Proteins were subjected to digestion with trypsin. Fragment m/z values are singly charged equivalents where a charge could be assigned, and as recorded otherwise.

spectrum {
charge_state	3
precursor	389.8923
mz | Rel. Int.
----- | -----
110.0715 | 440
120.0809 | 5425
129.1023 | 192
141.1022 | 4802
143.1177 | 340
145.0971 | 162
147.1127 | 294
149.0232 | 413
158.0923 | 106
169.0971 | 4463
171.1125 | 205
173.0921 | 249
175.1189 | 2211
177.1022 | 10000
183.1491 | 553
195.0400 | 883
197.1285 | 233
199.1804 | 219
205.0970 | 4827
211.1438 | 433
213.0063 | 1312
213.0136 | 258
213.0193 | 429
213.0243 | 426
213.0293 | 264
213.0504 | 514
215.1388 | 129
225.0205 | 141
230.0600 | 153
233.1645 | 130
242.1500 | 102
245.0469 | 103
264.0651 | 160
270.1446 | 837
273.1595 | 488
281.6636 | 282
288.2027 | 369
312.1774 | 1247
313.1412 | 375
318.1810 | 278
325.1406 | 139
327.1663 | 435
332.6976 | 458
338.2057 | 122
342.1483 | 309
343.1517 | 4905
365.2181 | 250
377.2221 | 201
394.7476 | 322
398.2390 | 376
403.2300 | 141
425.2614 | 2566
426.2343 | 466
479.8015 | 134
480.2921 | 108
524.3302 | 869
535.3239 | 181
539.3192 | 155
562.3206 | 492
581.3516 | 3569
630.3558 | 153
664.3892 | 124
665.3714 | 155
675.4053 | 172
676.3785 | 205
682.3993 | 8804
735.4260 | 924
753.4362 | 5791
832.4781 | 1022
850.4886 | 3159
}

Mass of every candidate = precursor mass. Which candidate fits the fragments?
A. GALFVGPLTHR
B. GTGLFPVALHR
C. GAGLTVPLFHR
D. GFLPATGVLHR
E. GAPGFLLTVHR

Option D. Matched b and y fragment ions: 3 for A, 3 for B, 2 for C, 11 for D and 2 for E.

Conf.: 0.99
Peaks accounted for: 175.1189 -> y1; 312.1774 -> y2; 425.2614 -> y3; 524.3302 -> y4; 581.3516 -> y5; 682.3993 -> y6; 753.4362 -> y7; 377.2221 -> y7++; 850.4886 -> y8; 205.0970 -> b2; 318.1810 -> b3; 158.0923 -> y1-NH3; 664.3892 -> y6-H2O; 665.3714 -> y6-NH3; 332.6976 -> y6-H2O++; 735.4260 -> y7-H2O; 832.4781 -> y8-H2O; 177.1022 -> a2; 141.1022 -> internal PA-CO; 145.0971 -> internal AT-CO; 169.0971 -> internal PA; 173.0921 -> internal AT; 183.1491 -> internal LP-CO; 211.1438 -> internal LP; 270.1446 -> internal PAT; 327.1663 -> internal PATG; 426.2343 -> internal PATGV; 539.3192 -> internal PATGVL; 110.0715 -> imm. H; 120.0809 -> imm. F